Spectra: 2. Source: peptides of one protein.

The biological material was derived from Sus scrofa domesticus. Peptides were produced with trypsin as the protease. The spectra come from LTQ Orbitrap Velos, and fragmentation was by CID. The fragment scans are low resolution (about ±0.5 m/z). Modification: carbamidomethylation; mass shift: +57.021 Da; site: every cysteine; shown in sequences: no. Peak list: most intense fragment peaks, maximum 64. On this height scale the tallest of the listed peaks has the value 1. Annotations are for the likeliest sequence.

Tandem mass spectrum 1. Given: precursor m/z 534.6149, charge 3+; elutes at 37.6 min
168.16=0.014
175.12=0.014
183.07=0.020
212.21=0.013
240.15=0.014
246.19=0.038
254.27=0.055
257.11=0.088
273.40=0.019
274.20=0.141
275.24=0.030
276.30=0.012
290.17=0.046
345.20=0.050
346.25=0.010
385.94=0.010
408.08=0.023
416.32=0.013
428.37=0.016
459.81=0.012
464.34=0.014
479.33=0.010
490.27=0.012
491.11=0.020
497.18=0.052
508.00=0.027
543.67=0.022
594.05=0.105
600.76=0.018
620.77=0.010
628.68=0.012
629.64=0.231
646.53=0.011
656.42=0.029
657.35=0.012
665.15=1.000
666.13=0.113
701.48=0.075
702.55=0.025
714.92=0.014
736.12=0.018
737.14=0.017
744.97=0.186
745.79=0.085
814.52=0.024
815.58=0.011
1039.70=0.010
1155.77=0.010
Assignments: 246.19 (a2), 257.11 (b2-17), 274.20 (b2), 290.17 (y2), 345.20 (b3), 408.08 (y7^2+), 497.18 (y14^3+), 508.00 (y9^2+), 594.05 (y11^2+), 629.64 (y12^2+), 665.15 (y13^2+), 701.48 (y6), 702.55 (y6 isotope), 744.97 (y14^2+), 814.52 (y7), 815.58 (y7 isotope)
Peptide matches: {"LCAATASILGKPEDR": "99%"}

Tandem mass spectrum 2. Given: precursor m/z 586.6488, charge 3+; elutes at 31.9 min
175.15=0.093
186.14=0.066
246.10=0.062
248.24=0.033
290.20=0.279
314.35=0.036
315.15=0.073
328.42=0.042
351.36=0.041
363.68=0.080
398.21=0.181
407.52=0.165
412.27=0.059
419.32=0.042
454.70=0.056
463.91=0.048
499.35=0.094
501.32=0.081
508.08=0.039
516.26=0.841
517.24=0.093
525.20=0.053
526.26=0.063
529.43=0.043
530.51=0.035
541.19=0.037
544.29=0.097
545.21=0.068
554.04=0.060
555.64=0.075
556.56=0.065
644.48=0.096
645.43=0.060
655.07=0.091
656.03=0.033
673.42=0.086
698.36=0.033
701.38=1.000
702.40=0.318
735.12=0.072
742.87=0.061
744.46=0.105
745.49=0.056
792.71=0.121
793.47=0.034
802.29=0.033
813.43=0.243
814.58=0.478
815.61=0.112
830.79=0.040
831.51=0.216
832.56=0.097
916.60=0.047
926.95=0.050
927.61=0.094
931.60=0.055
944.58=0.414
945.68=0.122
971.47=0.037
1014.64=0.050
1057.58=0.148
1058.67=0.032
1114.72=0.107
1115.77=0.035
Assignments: 175.15 (y1), 290.20 (y2), 351.36 (y6^2+), 407.52 (b8-18^2+), 412.27 (b3-18), 419.32 (y3), 501.32 (b4), 508.08 (y9^2+), 516.26 (y4), 517.24 (y4 isotope), 529.43 (b10^2+), 544.29 (a5), 644.48 (y5), 673.42 (b6), 701.38 (y6), 702.40 (y6 isotope), 735.12 (b14^2+), 744.46 (b7), 745.49 (b7 isotope), 792.71 (b15^2+ or y15-18^2+), 813.43 (b8-18), 814.58 (y7), 815.61 (y7 isotope), 831.51 (b8), 832.56 (b8 isotope), 927.61 (y8), 944.58 (b9), 945.68 (b9 isotope), 1014.64 (y9), 1057.58 (b10), 1058.67 (b10 isotope), 1114.72 (b11), 1115.77 (b11 isotope)
Peptide matches: {"RLCAATASILGKPEDR": "99%"}

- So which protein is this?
  D-dopachrome decarboxylase (DDT, A0A8W4FG18).

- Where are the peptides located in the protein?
  RLCAATASILGKPEDR (22-37), LCAATASILGKPEDR (23-37).

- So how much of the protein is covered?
  14% of the protein: 16 of 118 residues.